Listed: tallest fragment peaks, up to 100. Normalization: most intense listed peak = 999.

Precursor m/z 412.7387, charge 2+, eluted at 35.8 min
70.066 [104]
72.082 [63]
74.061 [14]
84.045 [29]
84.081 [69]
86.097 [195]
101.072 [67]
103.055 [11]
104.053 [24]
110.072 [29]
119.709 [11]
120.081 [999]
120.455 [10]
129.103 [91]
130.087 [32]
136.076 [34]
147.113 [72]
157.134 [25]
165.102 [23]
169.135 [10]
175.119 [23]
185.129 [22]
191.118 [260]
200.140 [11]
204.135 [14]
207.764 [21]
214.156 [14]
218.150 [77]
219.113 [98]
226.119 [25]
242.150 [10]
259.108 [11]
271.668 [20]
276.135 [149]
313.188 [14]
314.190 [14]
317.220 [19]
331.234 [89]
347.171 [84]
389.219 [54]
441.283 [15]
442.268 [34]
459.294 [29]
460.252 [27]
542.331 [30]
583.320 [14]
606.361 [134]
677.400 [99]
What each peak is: 120.08: Imm-F | 191.12: a2 | 86.10: Imm-L/I | 276.14: int(FQ) | 606.36: y5 | 677.40: y6 | 219.11: b2 | 129.10: y1-H2O | 331.23: y3 | 347.17: int(AFQ) | 218.15: y2 | 147.11: y1 | 84.08: Imm-K-NH3 | 101.07: Imm-Q | 389.22: int(FQI) | 442.27: y4-NH3 | 130.09: y1-NH3 | 84.05: Imm-Q-NH3 | 459.29: y4 | 157.13: int(IA-CO) | 185.13: int(IA) | 441.28: y4-H2O | 214.16: int(QI-CO) | 313.19: int(QIA) | 200.14: y2-H2O | 242.15: int(QI)
Likeliest peptide: FAFQIAK [firm, 99%]
Molecular formula: C41H61N9O9
Monoisotopic mass: 823.4592 Da
Intensity explained: 83%
Cleavages seen: 6 of 6
Measured neutral mass: 823.463 Da
Stretches of unproven order: none

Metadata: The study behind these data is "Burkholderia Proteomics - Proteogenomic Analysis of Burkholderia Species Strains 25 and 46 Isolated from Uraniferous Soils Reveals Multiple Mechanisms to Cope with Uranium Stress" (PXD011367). Sample species: Burkholderia sp. H5.7(2011). Sample conditions: strain: SRS-46; genome: SAMN08567954; material: cells; treatment: uranyl nitrate; dose: 1000 µM uranium; time: 1 day; medium: 4 M medium with 0.04% yeast extract. The proteins underwent trypsin digestion. The instrument used was Q Exactive.